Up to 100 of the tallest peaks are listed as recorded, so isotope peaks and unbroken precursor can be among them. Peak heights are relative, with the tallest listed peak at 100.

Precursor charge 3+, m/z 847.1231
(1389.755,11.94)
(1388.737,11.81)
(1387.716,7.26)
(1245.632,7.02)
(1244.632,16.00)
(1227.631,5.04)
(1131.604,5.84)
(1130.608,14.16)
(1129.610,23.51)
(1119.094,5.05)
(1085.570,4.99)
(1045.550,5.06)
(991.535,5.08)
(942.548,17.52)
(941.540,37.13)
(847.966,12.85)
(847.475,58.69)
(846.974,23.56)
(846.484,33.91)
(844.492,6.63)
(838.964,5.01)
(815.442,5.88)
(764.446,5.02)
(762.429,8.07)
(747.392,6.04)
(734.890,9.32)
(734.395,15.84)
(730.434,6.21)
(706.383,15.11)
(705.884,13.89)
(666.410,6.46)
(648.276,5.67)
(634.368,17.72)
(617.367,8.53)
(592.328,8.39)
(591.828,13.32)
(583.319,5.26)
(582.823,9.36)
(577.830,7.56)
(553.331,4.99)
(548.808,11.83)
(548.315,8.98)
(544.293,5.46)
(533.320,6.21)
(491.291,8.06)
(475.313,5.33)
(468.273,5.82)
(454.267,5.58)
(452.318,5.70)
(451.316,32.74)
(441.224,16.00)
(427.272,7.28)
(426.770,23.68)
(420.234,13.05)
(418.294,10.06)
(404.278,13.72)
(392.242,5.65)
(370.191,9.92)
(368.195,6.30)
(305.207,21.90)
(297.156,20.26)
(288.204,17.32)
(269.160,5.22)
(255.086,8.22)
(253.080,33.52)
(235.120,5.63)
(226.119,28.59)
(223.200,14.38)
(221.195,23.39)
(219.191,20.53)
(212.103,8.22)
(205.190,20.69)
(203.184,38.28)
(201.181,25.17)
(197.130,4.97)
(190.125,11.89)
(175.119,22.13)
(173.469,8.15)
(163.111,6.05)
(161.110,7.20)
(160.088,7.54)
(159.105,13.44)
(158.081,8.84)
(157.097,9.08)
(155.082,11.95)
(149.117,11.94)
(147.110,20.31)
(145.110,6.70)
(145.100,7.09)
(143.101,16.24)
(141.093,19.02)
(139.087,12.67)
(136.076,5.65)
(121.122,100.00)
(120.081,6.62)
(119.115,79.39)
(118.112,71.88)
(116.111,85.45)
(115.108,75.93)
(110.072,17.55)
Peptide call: [+304.2054]-K[+304.2054]DENSIN[+0.9840]GMPNITVEIR 0.99
Modified residues: an iTRAQ 8-plex tag on the N-terminus, an iTRAQ 8-plex tag on K1 and deamidation on N7
Calculated monoisotopic mass: 2538.3573 Da
Share of listed intensity explained: 44%
Bond coverage: 13 of 16
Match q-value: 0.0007
Fragment assignments:
| m/z | ion |
|---|---|
| 115.108 | tag reporter |
| 116.111 | tag reporter |
| 118.112 | tag reporter |
| 119.115 | tag reporter |
| 121.122 | tag reporter |
| 175.119 | y1+ |
| 288.204 | y2+ |
| 426.770 | b2++ |
| 427.272 | b2++ iso1 |
| 491.291 | b3++ |
| 548.315 | b4++ |
| 582.823 | b5-H2O++ |
| 591.828 | b5++ |
| 592.328 | b5++ iso1 |
| 617.367 | y5+ |
| 705.884 | b7++ |
| 706.383 | b7++ iso1 |
| 730.434 | y6+ |
| 734.395 | b8++ |
| 844.492 | y7+ |
| 941.540 | y8+ |
| 942.548 | y8+ iso1 |
| 1129.610 | y10+ |
| 1130.608 | y10+ iso1 |
| 1131.604 | y10+ iso2 |
| 1244.632 | y11+ |
| 1245.632 | y11+ iso1 |

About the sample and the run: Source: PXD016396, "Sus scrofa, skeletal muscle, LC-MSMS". Organism: Sus scrofa domesticus. Sample details: run type: fraction series; strain: Duroc x Landrace x Large White crossbred; material: longissimus dorsi skeletal muscle; multiplexed diets: control (1.31% lysine), lysine deficiency (0.83% lysine), lysine rescue, pooled reference; fraction: 12. Protein cleavage by trypsin. Fragmentation was carried out by HCD, with Orbitrap Fusion as the instrument.